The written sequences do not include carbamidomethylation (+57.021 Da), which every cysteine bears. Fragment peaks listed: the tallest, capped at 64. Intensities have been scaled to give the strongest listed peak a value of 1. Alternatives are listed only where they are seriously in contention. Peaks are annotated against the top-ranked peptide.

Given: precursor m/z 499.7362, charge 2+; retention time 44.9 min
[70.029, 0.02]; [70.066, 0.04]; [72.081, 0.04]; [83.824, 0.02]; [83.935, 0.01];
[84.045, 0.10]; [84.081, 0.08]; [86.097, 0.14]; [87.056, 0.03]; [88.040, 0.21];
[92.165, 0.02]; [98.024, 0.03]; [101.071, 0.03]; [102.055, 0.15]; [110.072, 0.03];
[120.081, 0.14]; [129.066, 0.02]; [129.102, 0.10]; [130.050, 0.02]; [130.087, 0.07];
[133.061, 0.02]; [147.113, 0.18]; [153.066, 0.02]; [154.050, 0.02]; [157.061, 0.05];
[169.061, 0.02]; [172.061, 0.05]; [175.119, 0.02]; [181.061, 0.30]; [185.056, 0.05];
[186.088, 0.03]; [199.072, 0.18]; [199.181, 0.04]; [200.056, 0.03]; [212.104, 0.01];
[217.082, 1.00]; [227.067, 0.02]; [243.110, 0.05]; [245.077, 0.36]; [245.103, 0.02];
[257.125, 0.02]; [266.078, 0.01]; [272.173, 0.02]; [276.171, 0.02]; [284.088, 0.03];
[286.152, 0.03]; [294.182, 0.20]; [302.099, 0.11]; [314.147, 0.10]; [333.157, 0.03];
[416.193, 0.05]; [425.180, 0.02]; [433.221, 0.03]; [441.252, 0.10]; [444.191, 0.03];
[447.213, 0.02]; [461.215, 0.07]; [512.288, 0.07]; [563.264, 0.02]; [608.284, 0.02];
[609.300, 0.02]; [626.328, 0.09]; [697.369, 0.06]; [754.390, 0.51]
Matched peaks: [(84.045, "immonium E-H2O"), (84.081, "immonium K-NH3"), (87.056, "immonium N"), (88.040, "a1"), (101.071, "GA-CO internal"), (102.055, "immonium E"), (120.081, "immonium F"), (129.066, "GA internal"), (129.102, "y1-H2O"), (130.087, "y1-NH3"), (147.113, "y1"), (186.088, "AN internal"), (217.082, "a2"), (227.067, "b2-H2O"), (243.110, "GAN internal"), (245.077, "b2"), (257.125, "ANA internal"), (276.171, "y2-H2O"), (284.088, "b3-H2O"), (294.182, "y2"), (302.099, "b3"), (314.147, "GANA internal"), (333.157, "NAF internal"), (441.252, "y3"), (512.288, "y4"), (609.300, "y5-NH3"), (626.328, "y5"), (697.369, "y6"), (754.390, "y7")]
First choice: DEGANAFFK
How sure: 99%
Modified residues: none
Elemental formula: C45H63N11O15
Precursor mass error: +7.3 ppm
Share of listed intensity explained: 72%
Backbone bonds with an ion: 7 of 8
Taxon: Mus musculus
Stretches of unproven order: D1-E2

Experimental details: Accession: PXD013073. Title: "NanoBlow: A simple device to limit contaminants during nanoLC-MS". This sample is of Mus musculus origin. Whole mouse brain lysed in SDC, reduced/alkylated, trypsin digested, HLB-SPE cleanup; Easy-nLC 1000 with 7 cm C18-AQ column, 12 or 120 min gradients, Q Exactive positive mode, top-15 DDA HCD. The sample: material: brain tryptic digest; dose: 100 ng peptide injected. Cleaved with trypsin. Setup: Q Exactive, HCD.